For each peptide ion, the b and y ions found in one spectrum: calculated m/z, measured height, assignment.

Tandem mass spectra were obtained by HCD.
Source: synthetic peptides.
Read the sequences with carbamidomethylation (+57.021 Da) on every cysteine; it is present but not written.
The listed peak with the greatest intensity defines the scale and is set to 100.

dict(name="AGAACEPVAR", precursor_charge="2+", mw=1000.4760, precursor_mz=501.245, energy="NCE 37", ions={129.0659: (28, "b2"), 175.1190: (35, "y1"), 200.1030: (52, "b3"), 246.1561: (8, "y2"), 271.1401: (8, "b4"), 345.2245: (2, "y3"), 366.1789: (7, "y6^2+"), 401.6974: (2, "y7^2+"), 442.2773: (100, "y4"), 571.3198: (39, "y5"), 731.3505: (71, "y6"), 802.3876: (43, "y7"), 873.4247: (4, "y8"), 930.4462: (7, "y9")})

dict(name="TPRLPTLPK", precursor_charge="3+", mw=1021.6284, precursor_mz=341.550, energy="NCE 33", ions={122.5864: (2, "y2^2+"), 147.1128: (29, "y1"), 178.1080: (3, "b3^2+"), 199.1077: (3, "b2"), 234.6501: (1, "b4^2+"), 244.1656: (100, "y2"), 278.1787: (2, "y5^2+"), 283.1765: (3, "b5^2+"), 355.2088: (18, "b3"), 357.2496: (10, "y3"), 412.7713: (1, "y7^2+"), 458.2973: (5, "y4"), 461.2976: (10, "y8^2+"), 468.2929: (19, "b4"), 555.3501: (3, "y5"), 565.3456: (23, "b5"), 666.3933: (6, "b6")})

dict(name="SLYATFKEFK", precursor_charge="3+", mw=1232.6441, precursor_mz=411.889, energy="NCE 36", ions={147.1128: (63, "y1"), 201.1234: (32, "b2"), 294.1812: (100, "y2"), 349.6972: (13, "y5^2+"), 400.2211: (16, "y6^2+"), 406.2211: (25, "b7^2+"), 423.2238: (54, "y3"), 435.7396: (14, "y7^2+"), 517.2713: (3, "y8^2+"), 551.3188: (72, "y4"), 698.3872: (54, "y5"), 799.4349: (65, "y6"), 870.4720: (48, "y7"), 1033.5353: (3, "y8")})

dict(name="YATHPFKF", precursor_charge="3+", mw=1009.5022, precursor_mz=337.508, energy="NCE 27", ions={166.0863: (59, "y1"), 237.1108: (4, "b4^2+"), 269.6548: (37, "y4^2+"), 294.1812: (51, "y2"), 338.1843: (70, "y5^2+"), 388.7081: (19, "y6^2+"), 424.2267: (61, "y7^2+"), 441.2496: (19, "y3"), 473.2143: (3, "b4"), 538.3024: (100, "y4"), 675.3613: (10, "y5"), 776.4090: (3, "y6")})

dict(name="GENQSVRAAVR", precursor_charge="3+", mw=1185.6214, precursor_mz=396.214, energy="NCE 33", ions={175.1190: (31, "y1"), 187.0713: (15, "b2"), 274.1874: (3, "y2"), 286.6850: (10, "y5^2+"), 336.2192: (12, "y6^2+"), 345.2245: (4, "y3"), 379.7352: (25, "y7^2+"), 416.2616: (11, "y4"), 443.7645: (21, "y8^2+"), 500.7859: (100, "y9^2+"), 506.7621: (4, "b10^2+"), 565.3073: (2, "y10^2+")})

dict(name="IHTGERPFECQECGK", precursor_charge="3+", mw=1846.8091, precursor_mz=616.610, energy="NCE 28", ions={147.1128: (3, "y1"), 204.1343: (4, "y2"), 251.1503: (41, "b2"), 352.1979: (5, "b3"), 364.1649: (6, "y3"), 493.2075: (1, "y4"), 655.7844: (2, "y10^2+"), 742.8330: (1, "b12^2+"), 748.8165: (19, "y12^2+"), 781.2968: (2, "y6"), 799.3403: (100, "y13^2+"), 851.3590: (1, "b14^2+"), 867.8698: (5, "y14^2+"), 1154.4604: (1, "y9")})

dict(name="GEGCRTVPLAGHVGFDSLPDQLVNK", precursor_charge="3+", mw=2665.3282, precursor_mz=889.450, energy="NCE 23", ions={261.1557: (43, "y2"), 601.3668: (14, "y5"), 618.3011: (86, "b12^2+"), 667.8353: (100, "b13^2+"), 696.3461: (29, "b14^2+"), 760.3406: (29, "b7"), 769.8802: (29, "b15^2+"), 813.4465: (57, "y7"), 827.3937: (43, "b16^2+"), 870.9097: (14, "b17^2+"), 927.4518: (57, "b18^2+"), 1013.5626: (29, "y9"), 1033.4917: (14, "b20^2+"), 1097.5209: (29, "b21^2+"), 1098.5360: (29, "b11"), 1154.0630: (14, "b22^2+"), 1203.5972: (29, "b23^2+"), 1332.6794: (57, "y12"), 1431.7478: (14, "y13")})

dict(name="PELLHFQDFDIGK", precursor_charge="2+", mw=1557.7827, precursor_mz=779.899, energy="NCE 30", ions={147.1128: (24, "y1"), 204.1343: (94, "y2"), 227.1026: (78, "b2"), 317.2183: (60, "y3"), 340.1867: (100, "b3"), 432.2453: (14, "y4"), 453.2708: (22, "b4"), 490.7455: (11, "b8^2+"), 553.7669: (33, "y9^2+"), 579.3137: (22, "y5"), 590.3297: (39, "b5"), 610.3090: (10, "y10^2+"), 621.7931: (53, "b10^2+"), 666.8510: (29, "y11^2+"), 694.3406: (15, "y6"), 706.8459: (3, "b12^2+"), 731.3723: (12, "y12^2+"), 737.3981: (26, "b6"), 822.3992: (23, "y7"), 865.4567: (13, "b7"), 969.4677: (62, "y8"), 980.4836: (22, "b8"), 1106.5265: (75, "y9"), 1127.5520: (9, "b9"), 1219.6106: (26, "y10"), 1242.5790: (68, "b10"), 1332.6947: (8, "y11"), 1355.6631: (21, "b11"), 1412.6844: (9, "b12")})

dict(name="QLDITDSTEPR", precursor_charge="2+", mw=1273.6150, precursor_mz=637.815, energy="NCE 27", ions={175.1190: (2, "y1"), 242.1499: (19, "b2"), 272.1717: (45, "y2"), 357.1768: (18, "b3"), 401.2143: (6, "y3"), 403.1880: (2, "y7^2+"), 459.7300: (2, "y8^2+"), 470.2609: (5, "b4"), 502.2620: (8, "y4"), 571.3086: (2, "b5"), 589.2940: (33, "y5"), 704.3210: (42, "y6"), 805.3687: (100, "y7"), 918.4527: (17, "y8"), 1033.4796: (54, "y9"), 1146.5637: (4, "y10")})

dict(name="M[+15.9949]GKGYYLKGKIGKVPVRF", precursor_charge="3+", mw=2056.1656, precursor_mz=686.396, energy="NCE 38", ions={166.0863: (8, "y1"), 205.0641: (10, "b2"), 322.1874: (4, "y2"), 333.1591: (8, "b3"), 390.1806: (4, "b4"), 507.7575: (3, "b9^2+"), 518.3085: (65, "y4"), 522.3398: (4, "y9^2+"), 550.8506: (8, "y10^2+"), 553.2439: (7, "b5"), 571.8050: (5, "b10^2+"), 614.8981: (11, "y11^2+"), 617.3770: (33, "y5"), 628.3470: (3, "b11^2+"), 671.4401: (5, "y12^2+"), 716.3073: (9, "b6"), 745.4719: (18, "y6"), 752.9717: (7, "y13^2+"), 802.4934: (100, "y7"), 829.3913: (9, "b7"), 834.5034: (3, "y14^2+"), 863.0142: (12, "y15^2+"), 915.5775: (55, "y8"), 927.0616: (4, "y16^2+"), 1043.6724: (9, "y9"), 1100.6938: (43, "y10"), 1228.7888: (15, "y11"), 1341.8729: (3, "y12")})

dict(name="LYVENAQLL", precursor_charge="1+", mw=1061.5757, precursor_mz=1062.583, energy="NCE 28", ions={132.1019: (6, "y1"), 245.1860: (5, "y2"), 277.1547: (53, "b2"), 373.2445: (13, "y3"), 376.2231: (28, "b3"), 444.2816: (6, "y4"), 505.2657: (27, "b4"), 558.3246: (8, "y5"), 619.3086: (25, "b5"), 687.3672: (11, "y6"), 690.3457: (100, "b6"), 786.4356: (6, "y7"), 818.4043: (64, "b7"), 931.4883: (47, "b8"), 949.4989: (2, "y8")})

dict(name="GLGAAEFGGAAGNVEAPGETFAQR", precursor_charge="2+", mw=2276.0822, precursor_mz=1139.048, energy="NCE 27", ions={175.1190: (8, "y1"), 228.1343: (2, "b3"), 299.1714: (4, "b4"), 303.1775: (6, "y2"), 370.2085: (5, "b5"), 374.2146: (8, "y3"), 499.2511: (8, "b6"), 521.2831: (6, "y4"), 622.3307: (11, "y5"), 646.3195: (10, "b7"), 703.3409: (5, "b8"), 751.3734: (2, "y6"), 760.3624: (5, "b9"), 808.3948: (4, "y7"), 831.3995: (11, "b10"), 889.9265: (4, "y18^2+"), 902.4366: (11, "b11"), 905.4476: (100, "y8"), 954.4478: (2, "y19^2+"), 959.4581: (4, "b12"), 976.4847: (38, "y9"), 1053.9956: (3, "y22^2+"), 1073.5011: (4, "b13"), 1105.5272: (31, "y10"), 1172.5695: (7, "b14"), 1204.5957: (12, "y11"), 1301.6121: (7, "b15"), 1318.6385: (6, "y12"), 1372.6492: (13, "b16"), 1375.6600: (30, "y13"), 1446.6971: (22, "y14"), 1517.7343: (7, "y15"), 1574.7557: (9, "y16"), 1631.7772: (21, "y17"), 1655.7660: (1, "b19"), 1778.8456: (9, "y18"), 1907.8882: (3, "y19")})